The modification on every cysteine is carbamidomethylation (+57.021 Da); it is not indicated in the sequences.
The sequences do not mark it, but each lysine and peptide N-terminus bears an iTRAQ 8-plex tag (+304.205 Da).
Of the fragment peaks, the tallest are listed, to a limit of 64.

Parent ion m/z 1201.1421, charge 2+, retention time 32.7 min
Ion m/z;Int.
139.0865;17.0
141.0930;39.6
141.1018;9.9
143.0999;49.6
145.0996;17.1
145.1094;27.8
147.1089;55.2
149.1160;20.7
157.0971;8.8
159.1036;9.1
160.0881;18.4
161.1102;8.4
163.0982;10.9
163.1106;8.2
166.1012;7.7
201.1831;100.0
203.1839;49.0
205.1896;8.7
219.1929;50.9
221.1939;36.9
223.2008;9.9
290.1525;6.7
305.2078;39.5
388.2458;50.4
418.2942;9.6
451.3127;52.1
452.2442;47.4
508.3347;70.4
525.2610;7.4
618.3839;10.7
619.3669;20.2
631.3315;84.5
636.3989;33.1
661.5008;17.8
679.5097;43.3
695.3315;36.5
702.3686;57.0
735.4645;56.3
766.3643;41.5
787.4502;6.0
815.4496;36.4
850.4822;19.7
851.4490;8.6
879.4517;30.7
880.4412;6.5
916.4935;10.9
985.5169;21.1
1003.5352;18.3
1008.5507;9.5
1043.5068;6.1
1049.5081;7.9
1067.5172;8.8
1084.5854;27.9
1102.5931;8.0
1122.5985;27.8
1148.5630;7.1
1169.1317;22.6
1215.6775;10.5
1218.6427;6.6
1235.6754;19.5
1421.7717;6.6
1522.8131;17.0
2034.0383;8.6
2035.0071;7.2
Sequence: M[Oxidation]QDAITSVINSADVQGK
Estimated confidence: very strong
Modifications: oxidation on M1 | Elemental formula: C87[13C]14H173N27[15N]2O35S | Theoretical neutral mass: 2400.2780 Da | Precursor mass error: -3.5 ppm | Share of listed intensity explained: 50% | Backbone bonds with an ion: 14 of 16 | From protein: Allophycocyanin beta subunit (apcB, B0JRU8) | Protein's organism: Microcystis aeruginosa | Measured neutral mass: 2400.270 Da | Stretches of unproven order: Q2-D3, S11-A12
What each peak is:
- y1, 451.3127
- y2, 508.3347
- y3, 636.3989
- y4, 735.4645
- y5, 850.4822
- y7, 1008.5507
- y8, 1122.5985
- y9, 1235.6754
- y11, 1421.7717
- y12, 1522.8131
- b1, 452.2442
- b3, 695.3315
- b4, 766.3643
- b5, 879.4517
- b7, 1067.5172
- y3-H2O, 618.3839
- y3-NH3, 619.3669
- y9-NH3, 1218.6427
- b3-CH4SO, 631.3315
- b4-CH4SO, 702.3686
- b5-CH4SO, 815.4496
- b6-CH4SO, 916.4935
- b7-H2O, 1049.5081
- b8-CH4SO, 1102.5931
- b8-H2O, 1148.5630
- b9-CH4SO, 1215.6775
- a5, 851.4490
- precursor-CH4SO++, 1169.1317
- cleaved tag, 305.2078

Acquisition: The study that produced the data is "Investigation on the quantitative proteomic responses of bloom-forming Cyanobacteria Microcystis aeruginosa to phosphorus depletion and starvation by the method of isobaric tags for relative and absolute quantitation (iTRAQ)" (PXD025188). Material from Microcystis aeruginosa was analysed. Sample details: strain: FACHB-905; material: cells; medium: BG-11 with varied phosphorus; time: 7 days; mixed conditions: phosphorus 5.4 mg/L (2 replicates), 0.054 mg/L (3 replicates), 0 mg/L (3 replicates); fraction: SCX fraction 8. The sample was digested using trypsin. Note that the data were acquired on Q Exactive HF with HCD fragmentation.